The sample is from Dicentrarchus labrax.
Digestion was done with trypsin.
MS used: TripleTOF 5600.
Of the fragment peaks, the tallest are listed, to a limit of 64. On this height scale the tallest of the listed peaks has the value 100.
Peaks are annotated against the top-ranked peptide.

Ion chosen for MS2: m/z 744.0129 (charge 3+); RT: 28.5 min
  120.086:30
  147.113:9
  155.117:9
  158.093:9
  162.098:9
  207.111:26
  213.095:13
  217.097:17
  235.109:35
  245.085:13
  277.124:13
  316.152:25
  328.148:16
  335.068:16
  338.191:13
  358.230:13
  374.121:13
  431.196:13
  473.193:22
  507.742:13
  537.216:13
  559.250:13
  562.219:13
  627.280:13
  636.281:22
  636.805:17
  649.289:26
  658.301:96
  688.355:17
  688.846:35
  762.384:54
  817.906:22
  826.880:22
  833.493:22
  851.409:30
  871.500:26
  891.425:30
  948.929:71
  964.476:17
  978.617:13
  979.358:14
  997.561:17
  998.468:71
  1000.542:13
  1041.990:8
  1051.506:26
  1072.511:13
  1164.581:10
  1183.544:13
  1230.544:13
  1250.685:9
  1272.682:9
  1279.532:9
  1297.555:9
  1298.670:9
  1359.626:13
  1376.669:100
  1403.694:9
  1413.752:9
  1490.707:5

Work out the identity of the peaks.
147.113 → y1+ +K
851.409 → y7+
964.476 → y8+ +L
1051.506 → y9+ +S
1164.581 → y10+ +L
1376.669 → y12+ +PD
688.846 → y12++
762.384 → y13++ +F
891.425 → y15++ +EE
948.929 → y16++ +D
998.468 → y17++ +V
1041.990 → y18++ +S
235.109 → b2+ +FS
1359.626 → y12-NH3+
817.906 → y14-H2O++
217.097 → b2-H2O+
431.196 → b4-H2O+
207.111 → a2+
316.152 → DLS internal
374.121 → DEE internal
473.193 → VDEE internal

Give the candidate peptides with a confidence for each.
{"FSVDEEFPDLSLHNNHMAK": "99%"}

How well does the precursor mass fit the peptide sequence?
Calc. m/z 744.0126, error +0.4 ppm.